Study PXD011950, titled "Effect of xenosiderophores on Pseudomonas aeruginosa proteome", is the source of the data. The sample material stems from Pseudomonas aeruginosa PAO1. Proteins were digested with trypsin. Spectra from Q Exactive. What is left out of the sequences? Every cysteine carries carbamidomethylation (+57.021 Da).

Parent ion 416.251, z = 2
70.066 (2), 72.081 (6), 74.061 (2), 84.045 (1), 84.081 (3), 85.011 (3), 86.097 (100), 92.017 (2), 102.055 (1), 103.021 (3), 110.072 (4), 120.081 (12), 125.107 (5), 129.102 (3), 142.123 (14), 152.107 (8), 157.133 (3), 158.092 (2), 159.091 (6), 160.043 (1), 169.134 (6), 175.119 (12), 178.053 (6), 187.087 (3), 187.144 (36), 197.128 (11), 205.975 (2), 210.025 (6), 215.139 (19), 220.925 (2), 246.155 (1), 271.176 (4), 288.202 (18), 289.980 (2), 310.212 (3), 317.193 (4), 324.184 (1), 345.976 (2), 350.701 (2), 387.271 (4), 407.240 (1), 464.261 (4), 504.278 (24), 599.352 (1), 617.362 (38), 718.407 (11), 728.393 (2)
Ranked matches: {"LTLSELR": "98%"}
PTMs: none
Molecular formula: C36H66N10O12
Share of listed intensity explained: 71%
Bonds covered: 5 of 6
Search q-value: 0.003
Taxon: Pseudomonas aeruginosa
Measured neutral mass: 830.487 Da
Order not fixed by the main ion series: S4-E5
Annotated peaks:
70.066 2 ?
72.081 6 ?
74.061 2 Imm-T
84.045 1 Imm-E-H2O
84.081 3 ?
85.011 3 ?
86.097 100 Imm-L/I
92.017 2 ?
102.055 1 Imm-E
103.021 3 ?
110.072 4 ?
120.081 12 ?
125.107 5 ?
129.102 3 ?
142.123 14 ?
152.107 8 ?
157.133 3 ?
158.092 2 y_1-NH3
159.091 6 ?
160.043 1 ?
169.134 6 ?
175.119 12 y_1
178.053 6 ?
187.087 3 ?
187.144 36 a_2
197.128 11 b_2-H2O
205.975 2 ?
210.025 6 ?
215.139 19 b_2
220.925 2 ?
246.155 1 ?
271.176 4 y_2-NH3
288.202 18 y_2
289.980 2 ?
310.212 3 b_3-H2O
317.193 4 ?
324.184 1 ?
345.976 2 ?
350.701 2 y_6-H2O^2+
387.271 4 ?
407.240 1 prec-H2O^2+
464.261 4 ?
504.278 24 y_4
599.352 1 y_5-H2O
617.362 38 y_5
718.407 11 y_6
728.393 2 ?